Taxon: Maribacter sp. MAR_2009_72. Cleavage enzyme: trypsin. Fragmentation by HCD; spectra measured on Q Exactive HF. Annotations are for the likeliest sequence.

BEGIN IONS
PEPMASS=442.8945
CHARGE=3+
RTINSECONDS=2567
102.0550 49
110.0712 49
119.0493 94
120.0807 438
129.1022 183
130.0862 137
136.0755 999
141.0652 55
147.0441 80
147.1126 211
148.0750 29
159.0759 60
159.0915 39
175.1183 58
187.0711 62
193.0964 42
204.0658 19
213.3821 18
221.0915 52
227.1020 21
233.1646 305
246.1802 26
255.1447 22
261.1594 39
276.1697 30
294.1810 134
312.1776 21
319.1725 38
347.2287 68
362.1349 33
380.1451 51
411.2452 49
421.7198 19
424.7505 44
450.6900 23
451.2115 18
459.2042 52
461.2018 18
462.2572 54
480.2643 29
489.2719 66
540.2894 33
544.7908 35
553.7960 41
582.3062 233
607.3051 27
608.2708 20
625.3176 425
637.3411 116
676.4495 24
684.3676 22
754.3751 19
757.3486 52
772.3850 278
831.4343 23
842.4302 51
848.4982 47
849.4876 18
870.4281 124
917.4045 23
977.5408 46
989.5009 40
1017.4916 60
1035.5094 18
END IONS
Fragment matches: y_1 = 147.1126; y_2 = 294.1810; y_5 = 676.4495; y_7 = 848.4982; y_7++ = 424.7505; y_8 = 977.5408; y_8++ = 489.2719; y_9++ = 553.7960; y_10++ = 582.3062; b_2 = 221.0915; y_1-H2O = 129.1022; y_1-NH3 = 130.0862; y_2-H2O = 276.1697; y_8-H2O++ = 480.2643; y_9-H2O++ = 544.7908; a_2 = 193.0964; internal GE-CO = 159.0759; internal GE = 187.0711; immonium E = 102.0550; immonium F = 120.0807; immonium Y = 136.0755
Sequence: YGEEGDRLIFK
Confidence: near certain, 99%
Lower-ranked matches: none in contention
Mods: none
Molecular formula: C60H91N15O19
Calculated mass: 1325.6616 Da
Precursor error: +0.1 ppm
Matched intensity: 53%
Bond coverage: 7 of 10
Protein match: Histidine--tRNA ligase (hisS, A0ABY0U994)
Location: 56-66
Observed mass: 1325.662 Da
Stretches of unproven order: G5-D6, R7-I9
Further peaks fit a co-eluting peptide: LFYDTVK, charge 2, m/z 443.24; its peaks: y_2 = 246.1802; b_2 = 261.1594; y_3 = 347.2287; y_4 = 462.2572; y_5 = 625.3176; y_6 = 772.3850